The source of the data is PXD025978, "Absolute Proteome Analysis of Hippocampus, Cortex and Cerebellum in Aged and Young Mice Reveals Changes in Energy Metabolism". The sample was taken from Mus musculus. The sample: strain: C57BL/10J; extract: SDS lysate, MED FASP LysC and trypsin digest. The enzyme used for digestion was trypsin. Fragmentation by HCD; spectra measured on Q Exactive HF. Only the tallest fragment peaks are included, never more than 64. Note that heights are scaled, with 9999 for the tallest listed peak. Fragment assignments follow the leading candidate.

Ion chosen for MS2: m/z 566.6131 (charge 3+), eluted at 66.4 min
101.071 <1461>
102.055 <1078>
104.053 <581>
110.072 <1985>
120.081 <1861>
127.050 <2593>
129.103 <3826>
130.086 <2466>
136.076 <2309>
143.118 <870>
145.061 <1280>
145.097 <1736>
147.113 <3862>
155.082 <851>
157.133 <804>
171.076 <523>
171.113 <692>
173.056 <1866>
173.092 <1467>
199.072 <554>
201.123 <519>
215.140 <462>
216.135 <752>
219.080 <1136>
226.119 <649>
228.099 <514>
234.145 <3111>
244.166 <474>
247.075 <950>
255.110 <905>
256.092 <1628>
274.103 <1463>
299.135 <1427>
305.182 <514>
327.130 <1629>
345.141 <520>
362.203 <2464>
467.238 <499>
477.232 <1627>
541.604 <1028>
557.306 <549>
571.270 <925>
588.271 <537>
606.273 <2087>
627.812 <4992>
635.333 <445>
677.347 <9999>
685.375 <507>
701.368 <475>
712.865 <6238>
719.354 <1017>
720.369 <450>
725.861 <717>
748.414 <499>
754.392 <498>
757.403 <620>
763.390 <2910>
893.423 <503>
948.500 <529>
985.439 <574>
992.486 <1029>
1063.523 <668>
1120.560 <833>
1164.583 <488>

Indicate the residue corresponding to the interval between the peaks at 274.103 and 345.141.
The spacing comes out at 71.038. That corresponds to alanine (A), residue mass 71.037.

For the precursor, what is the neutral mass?
1696.817 Da; that is (m/z − 1.00728) times 3.

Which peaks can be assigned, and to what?
y1+ = 147.113, y2+ = 234.145, y3+ = 305.182, y4+ = 362.203, y5+ = 477.232, y6+ = 606.273, y7+ = 719.354, y9+ = 985.439, y10++ = 571.270, y11++ = 627.812, y12++ = 677.347, y13++ = 712.865, y14++ = 763.390, b2+ = 173.056, b3+ = 274.103, b4+ = 345.141, y1-H2O+ = 129.103, y1-NH3+ = 130.086, y2-H2O+ = 216.135, y4-NH3++ = 173.092, b3-H2O+ = 256.092, b4-H2O+ = 327.130, a2+ = 145.061, internal AV-CO = 143.118, internal AV = 171.113, Imm-E = 102.055, Imm-Y = 136.076

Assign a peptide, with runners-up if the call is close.
* GDTAVLRCYLEDGASK | secure

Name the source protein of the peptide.
Neuronal growth regulator 1 (Negr1, Q80Z24), residues 47 to 62.